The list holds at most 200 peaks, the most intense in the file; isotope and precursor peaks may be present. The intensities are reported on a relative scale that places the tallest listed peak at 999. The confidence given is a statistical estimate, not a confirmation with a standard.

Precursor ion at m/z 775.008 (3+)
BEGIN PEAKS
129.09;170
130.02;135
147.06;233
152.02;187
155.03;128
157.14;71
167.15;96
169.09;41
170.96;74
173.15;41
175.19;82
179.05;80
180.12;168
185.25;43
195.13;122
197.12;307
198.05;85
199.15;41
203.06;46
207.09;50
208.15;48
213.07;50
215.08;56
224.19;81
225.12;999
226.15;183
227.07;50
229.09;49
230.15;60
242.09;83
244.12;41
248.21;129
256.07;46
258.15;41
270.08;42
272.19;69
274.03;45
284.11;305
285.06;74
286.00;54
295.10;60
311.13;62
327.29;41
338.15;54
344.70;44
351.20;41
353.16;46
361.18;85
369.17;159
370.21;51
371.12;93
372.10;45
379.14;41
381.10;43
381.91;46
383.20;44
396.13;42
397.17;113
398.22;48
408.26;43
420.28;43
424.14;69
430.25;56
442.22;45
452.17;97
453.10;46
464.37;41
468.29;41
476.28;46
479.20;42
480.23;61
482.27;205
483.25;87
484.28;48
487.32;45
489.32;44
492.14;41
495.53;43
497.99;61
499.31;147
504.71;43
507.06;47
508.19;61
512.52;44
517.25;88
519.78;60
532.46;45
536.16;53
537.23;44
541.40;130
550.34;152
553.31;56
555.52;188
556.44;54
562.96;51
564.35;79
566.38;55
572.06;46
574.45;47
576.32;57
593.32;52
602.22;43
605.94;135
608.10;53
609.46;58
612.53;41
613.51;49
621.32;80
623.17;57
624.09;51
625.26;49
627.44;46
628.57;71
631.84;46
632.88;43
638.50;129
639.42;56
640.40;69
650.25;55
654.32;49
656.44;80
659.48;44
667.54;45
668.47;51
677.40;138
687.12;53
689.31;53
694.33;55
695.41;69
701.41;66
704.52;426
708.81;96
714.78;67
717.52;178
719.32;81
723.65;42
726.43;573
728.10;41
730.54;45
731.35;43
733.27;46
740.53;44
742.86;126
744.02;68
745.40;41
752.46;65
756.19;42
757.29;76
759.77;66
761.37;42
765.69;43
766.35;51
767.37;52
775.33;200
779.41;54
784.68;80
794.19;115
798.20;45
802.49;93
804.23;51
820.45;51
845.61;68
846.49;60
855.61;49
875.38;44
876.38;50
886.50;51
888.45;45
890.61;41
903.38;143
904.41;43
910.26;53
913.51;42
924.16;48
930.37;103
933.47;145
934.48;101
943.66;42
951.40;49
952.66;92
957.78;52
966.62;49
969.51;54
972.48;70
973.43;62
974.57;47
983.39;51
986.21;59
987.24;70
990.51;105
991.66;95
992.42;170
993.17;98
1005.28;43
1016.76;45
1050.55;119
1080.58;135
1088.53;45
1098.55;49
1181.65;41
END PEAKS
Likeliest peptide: HSPGEITGPGGHFMTS[Phospho]DSSLTK
Confidence: 0.45
Other possibilities: HSPGEITGPGGHFMT[Phospho]SDSSLTK [0.35]; HSPGEITGPGGHFMTSDSS[Phospho]LTK [0.05]; HSPGEITGPGGHFMTSDS[Phospho]SLTK [0.05]
Source protein: Microtubule-associated protein 1A (Map1a, Q9QYR6); Position in protein: 1288-1309; Protein's organism: Mus musculus
Assignments under the best match: 225.12: b(2), 726.43: b(21)³⁺, 704.52: b(7)-H2O, 197.12: a(2), 147.06: y(1), 555.52: b(12)-H2O²⁺, 129.09: y(1)-H2O, 933.47: b(10), 248.21: y(2), 990.51: b(11), 934.48: b(10) isotope, 952.66: y(19)-H3PO4²⁺, 517.25: y(5)-H2O, 361.18: y(3) or b(4)-H2O, 719.32: y(7)-H3PO4, 621.32: b(6), 508.19: b(5), 779.41: b(8), 820.45: y(8)-H3PO4, 876.38: b(9), 1098.55: y(10)-H3PO4, 379.14: b(4)

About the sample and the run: Taxonomy: Mus musculus. Recorded on Orbitrap Fusion Lumos. Fragment masses are of low resolution, good to about 0.5 m/z.